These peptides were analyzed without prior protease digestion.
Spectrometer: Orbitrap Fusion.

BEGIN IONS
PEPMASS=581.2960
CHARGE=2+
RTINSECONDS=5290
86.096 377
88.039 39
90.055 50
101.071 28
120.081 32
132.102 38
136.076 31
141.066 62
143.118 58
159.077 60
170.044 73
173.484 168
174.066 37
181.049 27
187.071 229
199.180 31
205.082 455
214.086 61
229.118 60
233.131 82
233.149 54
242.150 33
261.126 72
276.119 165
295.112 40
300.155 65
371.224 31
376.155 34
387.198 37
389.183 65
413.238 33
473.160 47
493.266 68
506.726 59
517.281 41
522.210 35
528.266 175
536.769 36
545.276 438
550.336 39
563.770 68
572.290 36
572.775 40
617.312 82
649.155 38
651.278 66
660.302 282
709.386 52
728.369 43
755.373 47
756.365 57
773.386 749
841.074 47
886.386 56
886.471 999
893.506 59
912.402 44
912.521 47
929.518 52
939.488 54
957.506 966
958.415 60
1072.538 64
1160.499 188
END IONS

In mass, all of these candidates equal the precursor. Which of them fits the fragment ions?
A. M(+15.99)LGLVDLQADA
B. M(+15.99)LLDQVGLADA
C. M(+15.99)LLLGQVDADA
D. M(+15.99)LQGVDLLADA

M(+15.99)LQGVDLLADA, labeled D. Matches (b and y ions) = 7 for A, 8 for B, 7 for C and 12 for D.

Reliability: high
What each peak is:
y1: 90.055
y2: 205.082
y3: 276.119
y6: 617.312
b2: 261.126
b3: 389.183
b5: 545.276
b6: 660.302
b7: 773.386
b8: 886.471
b9: 957.506
b10: 1072.538
y2-H2O: 187.071
b7-CH4SO: 709.386
b7-H2O: 755.373
b7-NH3: 756.365
b9-CH4SO: 893.506
b9-H2O: 939.488
a2: 233.131
a5: 517.281
a9: 929.518
precursor-H2O^2: 572.290
precursor-NH3^2: 572.775
DL internal: 229.118
LQ internal: 242.150
LAD internal: 300.155
DLLA internal: 413.238
L/I immonium: 86.096
D immonium: 88.039
Q immonium: 101.071